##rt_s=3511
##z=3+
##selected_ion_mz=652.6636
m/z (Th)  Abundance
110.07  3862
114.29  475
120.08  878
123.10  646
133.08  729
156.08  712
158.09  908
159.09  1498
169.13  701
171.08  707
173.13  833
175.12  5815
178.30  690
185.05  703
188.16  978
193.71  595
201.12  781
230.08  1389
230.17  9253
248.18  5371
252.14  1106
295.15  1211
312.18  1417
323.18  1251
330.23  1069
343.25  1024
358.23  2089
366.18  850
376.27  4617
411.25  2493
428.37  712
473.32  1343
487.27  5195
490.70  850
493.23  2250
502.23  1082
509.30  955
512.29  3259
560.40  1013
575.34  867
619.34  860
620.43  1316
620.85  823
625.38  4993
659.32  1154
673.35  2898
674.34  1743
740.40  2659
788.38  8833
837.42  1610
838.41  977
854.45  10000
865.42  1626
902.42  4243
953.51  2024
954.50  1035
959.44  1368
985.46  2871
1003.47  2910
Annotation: 110.07 -> H immonium | 158.09 -> y1-17 | 159.09 -> W immonium | 173.13 -> internal-TV-28 | 175.12 -> y1 | 201.12 -> internal-TV | 230.08 -> internal-DN | 230.17 -> intact tag | 295.15 -> y2-17 | 312.18 -> y2 | 330.23 -> a1 | 358.23 -> b1 | 411.25 -> y3 | 487.27 -> b2 | 512.29 -> y4 | 625.38 -> y5 | 673.35 -> b3 | 740.40 -> y6 | 788.38 -> b4 | 837.42 -> y7-17 | 854.45 -> y7 | 902.42 -> b5 | 953.51 -> y8 | 985.46 -> b6-18 | 1003.47 -> b6
Peptide candidates:
* [+229.1629]-QEWDNTVNDLTVHR (confidence 99%)
Elemental formula: C81[13C]4H131N24[15N]O28; Calculated monoisotopic mass: 1954.9700 Da; Source protein: Spindle and centriole-associated protein 1 (Spice1, Q8C804); Location: 29-42; Observed mass: 1954.969 Da

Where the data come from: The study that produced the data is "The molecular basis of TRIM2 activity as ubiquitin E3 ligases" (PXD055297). Species in the dataset: Homo sapiens and Mus musculus. Sample conditions: method: TMT isobaric labelling, high pH reversed-phase fractionation, nanoLC-MS/MS DDA; fraction: fraction 7. Proteolysis: trypsin. Ion dissociation was performed by HCD.